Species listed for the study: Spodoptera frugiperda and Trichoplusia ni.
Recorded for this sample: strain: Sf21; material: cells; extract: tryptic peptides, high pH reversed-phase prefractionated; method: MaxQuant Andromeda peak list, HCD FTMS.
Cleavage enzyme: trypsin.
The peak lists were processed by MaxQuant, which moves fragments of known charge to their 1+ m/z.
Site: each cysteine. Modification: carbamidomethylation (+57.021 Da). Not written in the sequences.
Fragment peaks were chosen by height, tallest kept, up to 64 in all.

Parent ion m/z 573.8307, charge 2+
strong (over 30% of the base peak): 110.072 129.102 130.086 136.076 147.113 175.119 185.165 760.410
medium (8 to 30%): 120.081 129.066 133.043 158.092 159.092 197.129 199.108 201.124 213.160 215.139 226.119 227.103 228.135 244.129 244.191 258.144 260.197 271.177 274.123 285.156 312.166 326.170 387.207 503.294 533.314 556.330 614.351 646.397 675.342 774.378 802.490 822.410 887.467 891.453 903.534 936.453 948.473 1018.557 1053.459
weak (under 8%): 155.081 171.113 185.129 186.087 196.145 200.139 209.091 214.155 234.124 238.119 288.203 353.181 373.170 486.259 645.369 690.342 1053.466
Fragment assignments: 129.102 -> y(1)-H2O, 130.086 -> y(1)-NH3, 133.043 -> imm. C(cam), 147.113 -> y(1), 226.119 -> b(2)-H2O, 227.103 -> b(2)-NH3, 244.129 -> b(2), 258.144 -> internal TGV, 260.197 -> y(2), 373.170 -> internal DTGV, 387.207 -> internal LCL, 533.314 -> y(4), 614.351 -> b(6), 646.397 -> y(5), 774.378 -> b(7), 802.490 -> y(7), 887.467 -> b(8), 903.534 -> y(8), 1018.557 -> y(9)
Possible identities:
#1 KDTGVLCLIK (99%)
Monoisotopic mass: 1145.6478 Da; Precursor error: -0.9 ppm; Backbone bonds with an ion: 8 of 9